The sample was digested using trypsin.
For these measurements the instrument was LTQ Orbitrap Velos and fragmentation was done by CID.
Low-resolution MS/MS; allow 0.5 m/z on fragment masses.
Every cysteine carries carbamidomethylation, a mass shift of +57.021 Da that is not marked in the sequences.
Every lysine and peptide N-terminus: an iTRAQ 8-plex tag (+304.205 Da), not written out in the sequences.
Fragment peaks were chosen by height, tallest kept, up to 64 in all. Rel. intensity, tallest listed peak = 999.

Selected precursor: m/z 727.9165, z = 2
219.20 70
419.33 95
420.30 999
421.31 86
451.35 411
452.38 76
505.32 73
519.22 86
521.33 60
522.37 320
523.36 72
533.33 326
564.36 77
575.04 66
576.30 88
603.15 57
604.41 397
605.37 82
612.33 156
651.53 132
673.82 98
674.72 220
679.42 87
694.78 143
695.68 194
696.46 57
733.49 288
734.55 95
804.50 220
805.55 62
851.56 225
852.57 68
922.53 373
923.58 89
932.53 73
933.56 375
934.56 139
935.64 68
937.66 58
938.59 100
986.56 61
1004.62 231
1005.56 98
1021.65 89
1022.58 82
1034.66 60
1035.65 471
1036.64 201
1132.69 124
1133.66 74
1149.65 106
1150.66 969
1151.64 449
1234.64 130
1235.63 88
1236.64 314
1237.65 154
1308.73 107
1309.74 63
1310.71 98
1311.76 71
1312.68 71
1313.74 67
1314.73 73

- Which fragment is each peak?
  420.30 b1, 421.31 b1 isotope, 451.35 y1, 452.38 y1 isotope, 522.37 y2, 523.36 y2 isotope, 533.33 b2, 576.30 a3, 604.41 b3, 605.37 b3 isotope, 651.53 y3, 733.49 b4, 734.55 b4 isotope, 804.50 b5, 805.55 b5 isotope, 851.56 y5, 852.57 y5 isotope, 922.53 y6, 923.58 y6 isotope, 933.56 b6, 934.56 b6 isotope, 986.56 b7-H2O, 1004.62 b7, 1005.56 b7 isotope, 1035.65 y7, 1036.64 y7 isotope

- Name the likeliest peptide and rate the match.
  #1 DLAEAEAK: 99%

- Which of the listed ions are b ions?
  b1, b2, b3, b4, b5, b6 and b7.